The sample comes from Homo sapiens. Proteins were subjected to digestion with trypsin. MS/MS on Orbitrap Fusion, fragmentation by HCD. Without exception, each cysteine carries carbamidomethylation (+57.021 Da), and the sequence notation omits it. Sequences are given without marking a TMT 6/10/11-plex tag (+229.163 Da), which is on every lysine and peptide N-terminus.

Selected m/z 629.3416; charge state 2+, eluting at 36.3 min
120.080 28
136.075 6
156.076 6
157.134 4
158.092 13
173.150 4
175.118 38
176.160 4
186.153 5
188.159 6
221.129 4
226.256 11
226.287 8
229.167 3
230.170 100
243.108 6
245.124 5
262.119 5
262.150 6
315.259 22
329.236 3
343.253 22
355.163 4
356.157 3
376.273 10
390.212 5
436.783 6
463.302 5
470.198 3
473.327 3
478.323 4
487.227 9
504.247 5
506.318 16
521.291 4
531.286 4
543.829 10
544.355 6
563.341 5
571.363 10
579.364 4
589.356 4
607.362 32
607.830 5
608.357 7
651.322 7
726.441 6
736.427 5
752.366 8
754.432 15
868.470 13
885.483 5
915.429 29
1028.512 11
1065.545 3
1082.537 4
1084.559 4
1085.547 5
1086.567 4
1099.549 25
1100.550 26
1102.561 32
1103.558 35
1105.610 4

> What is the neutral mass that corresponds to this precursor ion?
Taking the proton mass 1.00728 off the m/z and then multiplying by 2 gives 1256.669 Da.

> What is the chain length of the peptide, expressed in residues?
Number of residues: 8.

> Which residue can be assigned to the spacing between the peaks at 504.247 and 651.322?
Gap: 147.075 | Match: phenylalanine (F) | Residue mass: 147.068

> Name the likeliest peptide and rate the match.
1. IYTFNQSR [99%]

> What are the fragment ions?
175.118 [y1]; 262.150 [y2]; 390.212 [y3]; 504.247 [y4]; 651.322 [y5]; 752.366 [y6]; 915.429 [y7]; 343.253 [b1]; 506.318 [b2]; 607.362 [b3]; 754.432 [b4]; 868.470 [b5]; 158.092 [y1-NH3]; 245.124 [y2-NH3]; 487.227 [y4-NH3]; 589.356 [b3-H2O]; 736.427 [b4-H2O]; 1065.545 [b7-H2O]; 315.259 [a1]; 478.323 [a2]; 579.364 [a3]; 726.441 [a4]; 243.108 [internal-NQ]; 262.119 [internal-FN]; 120.080 [imm(F)]; 136.075 [imm(Y)]; 230.170 [intact tag]